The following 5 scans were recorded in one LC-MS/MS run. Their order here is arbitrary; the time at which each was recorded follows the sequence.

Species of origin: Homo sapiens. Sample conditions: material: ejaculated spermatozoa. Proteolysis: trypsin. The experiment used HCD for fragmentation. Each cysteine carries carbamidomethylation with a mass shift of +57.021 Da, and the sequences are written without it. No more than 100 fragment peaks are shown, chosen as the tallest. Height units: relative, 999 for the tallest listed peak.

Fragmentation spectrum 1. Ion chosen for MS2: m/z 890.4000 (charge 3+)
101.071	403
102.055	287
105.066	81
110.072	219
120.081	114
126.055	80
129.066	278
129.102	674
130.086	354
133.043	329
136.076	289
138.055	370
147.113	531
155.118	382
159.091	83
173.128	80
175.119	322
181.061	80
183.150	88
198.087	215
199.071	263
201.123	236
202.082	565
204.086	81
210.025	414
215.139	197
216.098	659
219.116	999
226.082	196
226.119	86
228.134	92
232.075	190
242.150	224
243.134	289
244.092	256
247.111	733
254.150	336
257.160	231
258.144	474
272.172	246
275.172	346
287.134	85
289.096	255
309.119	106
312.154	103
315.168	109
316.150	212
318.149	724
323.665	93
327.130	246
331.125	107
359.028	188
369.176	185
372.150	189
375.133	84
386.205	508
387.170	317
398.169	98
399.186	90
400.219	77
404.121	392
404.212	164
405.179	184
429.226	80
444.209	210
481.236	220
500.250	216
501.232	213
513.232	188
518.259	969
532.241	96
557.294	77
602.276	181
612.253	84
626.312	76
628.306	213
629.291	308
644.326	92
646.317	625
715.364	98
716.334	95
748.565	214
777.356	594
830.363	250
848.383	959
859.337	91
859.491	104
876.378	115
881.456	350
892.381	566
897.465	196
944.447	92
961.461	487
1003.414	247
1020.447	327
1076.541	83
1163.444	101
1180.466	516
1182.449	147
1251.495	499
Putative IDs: {"M[Oxidation]VASLQSDIIESQACQDMQNEQK": "almost certain"}
Ions assigned:
- 147.113: y1
- 275.172: y2
- 404.212: y3
- 323.665: y5++
- 777.356: y6
- 892.381: y7
- 1020.447: y8
- 1180.466: y9
- 1251.495: y10
- 247.111: b2
- 318.149: b3
- 405.179: b4
- 518.259: b5
- 646.317: b6
- 848.383: b8
- 961.461: b9
- 129.102: y1-H2O
- 130.086: y1-NH3
- 257.160: y2-H2O
- 258.144: y2-NH3
- 386.205: y3-H2O
- 501.232: y4-NH3
- 1003.414: y8-NH3
- 1163.444: y9-NH3
- 254.150: b3-CH4SO
- 387.170: b4-H2O
- 500.250: b5-H2O
- 628.306: b6-H2O
- 629.291: b6-NH3
- 716.334: b7-NH3
- 830.363: b8-H2O
- 897.465: b9-CH4SO
- 944.447: b9-NH3
- 219.116: a2
- 173.128: internal-SL-CO
- 198.087: internal-QS-H2O
- 201.123: internal-SL
- 215.139: internal-IE-CO
- 216.098: internal-QS
- 232.075: internal-AC
- 242.150: internal-LQ
- 243.134: internal-IE
- 244.092: internal-QD
- 287.134: internal-SQA
- 289.096: internal-CQ
- 316.150: internal-SDI
- 331.125: internal-QSD
- 372.150: internal-QNE
- 375.133: internal-QDM
- 400.219: internal-ASLQ
- 404.121: internal-CQD
- 444.209: internal-LQSD
- 101.071: Q immonium
- 102.055: E immonium
- 133.043: C(cam) immonium
Eluted at 38.7 min

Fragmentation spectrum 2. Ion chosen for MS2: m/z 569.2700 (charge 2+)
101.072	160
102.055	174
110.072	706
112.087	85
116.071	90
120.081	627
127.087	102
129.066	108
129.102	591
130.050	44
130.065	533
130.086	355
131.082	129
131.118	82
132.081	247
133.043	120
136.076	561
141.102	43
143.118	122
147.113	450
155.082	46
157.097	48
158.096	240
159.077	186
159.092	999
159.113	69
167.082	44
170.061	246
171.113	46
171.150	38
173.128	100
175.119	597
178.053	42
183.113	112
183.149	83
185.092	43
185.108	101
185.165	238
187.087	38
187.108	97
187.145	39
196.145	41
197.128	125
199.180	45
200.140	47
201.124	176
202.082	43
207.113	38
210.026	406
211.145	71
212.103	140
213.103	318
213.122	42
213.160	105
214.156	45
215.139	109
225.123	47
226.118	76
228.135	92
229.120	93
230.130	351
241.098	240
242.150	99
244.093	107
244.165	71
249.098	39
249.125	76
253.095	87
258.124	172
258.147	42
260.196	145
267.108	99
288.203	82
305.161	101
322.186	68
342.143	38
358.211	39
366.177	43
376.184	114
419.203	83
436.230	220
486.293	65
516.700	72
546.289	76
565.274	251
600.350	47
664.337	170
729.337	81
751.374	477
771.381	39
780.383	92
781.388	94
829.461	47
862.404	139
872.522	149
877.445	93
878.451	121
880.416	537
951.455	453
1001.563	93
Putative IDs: {"WAESVENFR": "almost certain"}
Ions assigned:
- 175.119: y1
- 322.186: y2
- 436.230: y3
- 565.274: y4
- 664.337: y5
- 751.374: y6
- 880.416: y7
- 951.455: y8
- 258.124: b2
- 305.161: y2-NH3
- 419.203: y3-NH3
- 862.404: y7-H2O
- 230.130: a2
- 102.055: E immonium
- 112.087: R-NH3 immonium
- 120.081: F immonium
- 159.092: W immonium
Eluted at 31.6 min

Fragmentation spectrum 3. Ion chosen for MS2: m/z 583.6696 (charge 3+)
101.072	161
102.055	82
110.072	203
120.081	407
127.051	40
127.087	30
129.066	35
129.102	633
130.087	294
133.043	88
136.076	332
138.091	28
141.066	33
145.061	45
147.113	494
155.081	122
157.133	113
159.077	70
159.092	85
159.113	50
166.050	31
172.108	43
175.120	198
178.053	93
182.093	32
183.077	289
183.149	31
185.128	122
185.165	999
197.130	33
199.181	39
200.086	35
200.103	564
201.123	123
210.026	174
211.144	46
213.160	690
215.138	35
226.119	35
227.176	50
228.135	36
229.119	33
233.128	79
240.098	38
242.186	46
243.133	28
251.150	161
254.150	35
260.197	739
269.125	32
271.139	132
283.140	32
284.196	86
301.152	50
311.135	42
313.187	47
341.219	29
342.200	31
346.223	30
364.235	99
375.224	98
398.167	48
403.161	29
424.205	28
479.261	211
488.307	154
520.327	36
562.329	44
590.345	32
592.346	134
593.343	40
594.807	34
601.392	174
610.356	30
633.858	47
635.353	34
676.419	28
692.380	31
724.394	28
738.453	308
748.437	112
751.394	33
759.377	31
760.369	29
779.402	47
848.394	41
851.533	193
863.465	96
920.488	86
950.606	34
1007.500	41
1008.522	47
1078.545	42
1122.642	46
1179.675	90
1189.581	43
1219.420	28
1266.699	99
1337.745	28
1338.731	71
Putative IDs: {"VLAQASGN[Deamidated]GVIHLLDLK": "almost certain"}
Ions assigned:
- 147.113: y1
- 260.197: y2
- 375.224: y3
- 488.307: y4
- 601.392: y5
- 738.453: y6
- 851.533: y7
- 950.606: y8
- 1122.642: y10
- 1179.675: y11
- 590.345: y11++
- 1266.699: y12
- 633.858: y12++
- 1337.745: y13
- 213.160: b2
- 284.196: b3
- 129.102: y1-H2O
- 130.087: y1-NH3
- 242.186: y2-H2O
- 724.394: y14-H2O++
- 185.165: a2
- 127.051: internal-SG-H2O
- 141.066: internal-AS-H2O
- 145.061: internal-SG
- 157.133: internal-LA-CO
- 159.077: internal-AS
- 172.108: internal-AQ-CO
- 185.128: internal-LA
- 199.181: internal-LL-CO
- 200.103: internal-AQ
- 201.123: internal-LD-CO
- 227.176: internal-LL
- 229.119: internal-LD
- 251.150: internal-IH
- 271.139: internal-AQA
- 313.187: internal-LAQ
- 342.200: internal-LLD
- 364.235: internal-IHL
- 479.261: internal-HLLD
- 101.072: Q immonium
- 110.072: H immonium
Eluted at 46.9 min

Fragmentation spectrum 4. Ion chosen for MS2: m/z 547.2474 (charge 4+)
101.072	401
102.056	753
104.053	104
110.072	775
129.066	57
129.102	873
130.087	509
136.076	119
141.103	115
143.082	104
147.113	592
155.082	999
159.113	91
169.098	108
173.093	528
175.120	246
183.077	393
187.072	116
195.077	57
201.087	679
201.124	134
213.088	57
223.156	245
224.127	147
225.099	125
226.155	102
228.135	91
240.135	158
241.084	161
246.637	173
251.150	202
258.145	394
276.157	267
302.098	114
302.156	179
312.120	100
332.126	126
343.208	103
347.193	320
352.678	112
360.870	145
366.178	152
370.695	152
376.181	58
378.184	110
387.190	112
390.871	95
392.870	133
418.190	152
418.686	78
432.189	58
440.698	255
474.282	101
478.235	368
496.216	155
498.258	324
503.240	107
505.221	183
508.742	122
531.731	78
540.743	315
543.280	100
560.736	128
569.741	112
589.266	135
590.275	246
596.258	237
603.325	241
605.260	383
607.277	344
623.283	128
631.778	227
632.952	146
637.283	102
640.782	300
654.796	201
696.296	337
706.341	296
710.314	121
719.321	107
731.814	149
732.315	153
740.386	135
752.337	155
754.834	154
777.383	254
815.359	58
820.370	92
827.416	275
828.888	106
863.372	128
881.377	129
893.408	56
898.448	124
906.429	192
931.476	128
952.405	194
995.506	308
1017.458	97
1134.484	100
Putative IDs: {"EAAEEAEREHQEAVEMAEK": "almost certain"}
Ions assigned:
- 147.113: y1
- 276.157: y2
- 347.193: y3
- 478.235: y4
- 607.277: y5
- 706.341: y6
- 777.383: y7
- 906.429: y8
- 828.888: y14++
- 893.408: y15++
- 201.087: b2
- 640.782: b11++
- 129.102: y1-H2O
- 130.087: y1-NH3
- 258.145: y2-H2O
- 589.266: y5-H2O
- 1017.458: y9-NH3
- 508.742: y9-H2O++
- 820.370: y14-NH3++
- 183.077: b2-H2O
- 1134.484: b10-H2O
- 631.778: b11-H2O++
- 696.296: b12-H2O++
- 731.814: b13-H2O++
- 102.056: a1
- 173.093: a2
- 143.082: internal-AA
- 332.126: internal-EMA
- 101.072: Q immonium
- 104.053: M immonium
- 110.072: H immonium
- 732.315: b13-H2O++ iso1
Eluted at 22.9 min

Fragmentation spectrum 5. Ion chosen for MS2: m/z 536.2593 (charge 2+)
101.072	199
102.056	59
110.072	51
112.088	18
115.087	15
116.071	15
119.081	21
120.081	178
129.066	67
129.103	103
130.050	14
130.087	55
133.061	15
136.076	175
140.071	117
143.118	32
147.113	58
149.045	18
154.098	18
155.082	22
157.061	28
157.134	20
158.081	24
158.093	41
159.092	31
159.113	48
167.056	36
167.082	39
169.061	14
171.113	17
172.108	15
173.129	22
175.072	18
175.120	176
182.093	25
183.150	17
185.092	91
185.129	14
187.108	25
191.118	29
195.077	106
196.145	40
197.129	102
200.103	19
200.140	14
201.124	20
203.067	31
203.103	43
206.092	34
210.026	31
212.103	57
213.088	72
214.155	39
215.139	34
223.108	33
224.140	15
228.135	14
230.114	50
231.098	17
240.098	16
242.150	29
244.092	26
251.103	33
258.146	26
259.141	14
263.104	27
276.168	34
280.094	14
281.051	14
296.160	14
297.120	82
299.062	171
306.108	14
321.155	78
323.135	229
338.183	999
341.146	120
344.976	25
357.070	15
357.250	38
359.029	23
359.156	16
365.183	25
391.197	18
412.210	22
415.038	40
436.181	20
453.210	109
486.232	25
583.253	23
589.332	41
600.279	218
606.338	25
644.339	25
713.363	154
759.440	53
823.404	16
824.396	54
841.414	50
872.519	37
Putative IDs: {"ETQIFDYR": "almost certain"}
Ions assigned:
- 175.120: y1
- 338.183: y2
- 453.210: y3
- 600.279: y4
- 713.363: y5
- 841.414: y6
- 231.098: b2
- 359.156: b3
- 158.093: y1-NH3
- 321.155: y2-NH3
- 436.181: y3-NH3
- 583.253: y4-NH3
- 823.404: y6-H2O
- 824.396: y6-NH3
- 412.210: y6-H2O++
- 213.088: b2-H2O
- 341.146: b3-H2O
- 102.056: a1
- 203.103: a2
- 212.103: internal-TQ-H2O
- 214.155: internal-QI-CO
- 230.114: internal-TQ
- 242.150: internal-QI
- 263.104: internal-FD
- 101.072: Q immonium
- 112.088: R-NH3 immonium
- 120.081: F immonium
- 136.076: Y immonium
Eluted at 31.3 min